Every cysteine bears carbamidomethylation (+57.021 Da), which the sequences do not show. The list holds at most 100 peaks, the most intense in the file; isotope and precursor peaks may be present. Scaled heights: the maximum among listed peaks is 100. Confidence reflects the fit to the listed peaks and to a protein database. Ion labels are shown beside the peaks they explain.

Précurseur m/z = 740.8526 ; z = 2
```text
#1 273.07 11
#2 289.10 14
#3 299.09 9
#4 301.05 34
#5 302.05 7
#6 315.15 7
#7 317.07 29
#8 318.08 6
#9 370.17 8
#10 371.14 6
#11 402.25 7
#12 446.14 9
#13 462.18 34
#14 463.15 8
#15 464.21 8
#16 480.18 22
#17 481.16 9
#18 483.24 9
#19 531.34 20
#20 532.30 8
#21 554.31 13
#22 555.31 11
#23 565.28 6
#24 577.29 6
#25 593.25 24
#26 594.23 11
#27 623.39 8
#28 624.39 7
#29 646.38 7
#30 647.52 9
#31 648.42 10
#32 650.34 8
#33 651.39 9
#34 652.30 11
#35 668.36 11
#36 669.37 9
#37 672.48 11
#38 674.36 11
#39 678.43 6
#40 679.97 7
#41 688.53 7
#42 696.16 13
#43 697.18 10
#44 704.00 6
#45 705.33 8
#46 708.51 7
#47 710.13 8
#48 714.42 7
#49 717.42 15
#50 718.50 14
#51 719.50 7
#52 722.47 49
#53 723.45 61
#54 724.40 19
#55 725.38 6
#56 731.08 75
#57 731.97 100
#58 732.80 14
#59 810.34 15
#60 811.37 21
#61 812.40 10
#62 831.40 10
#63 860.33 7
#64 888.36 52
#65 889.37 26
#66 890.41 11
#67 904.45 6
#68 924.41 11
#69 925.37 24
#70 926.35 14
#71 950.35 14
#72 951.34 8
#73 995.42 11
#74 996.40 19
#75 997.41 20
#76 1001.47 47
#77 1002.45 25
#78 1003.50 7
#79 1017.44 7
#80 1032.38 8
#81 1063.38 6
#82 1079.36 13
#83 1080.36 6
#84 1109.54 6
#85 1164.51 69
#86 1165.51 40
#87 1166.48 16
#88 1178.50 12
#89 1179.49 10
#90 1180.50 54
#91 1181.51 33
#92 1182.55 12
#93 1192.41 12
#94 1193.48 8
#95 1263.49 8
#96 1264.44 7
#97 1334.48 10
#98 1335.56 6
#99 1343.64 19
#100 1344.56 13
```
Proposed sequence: no reliable match
Observed mass: 1479.691 Da

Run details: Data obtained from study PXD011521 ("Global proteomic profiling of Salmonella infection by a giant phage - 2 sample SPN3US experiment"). Digestion was done with trypsin. Instrument | LTQ Orbitrap Velos. Expect fragment mass errors of up to 0.5 m/z.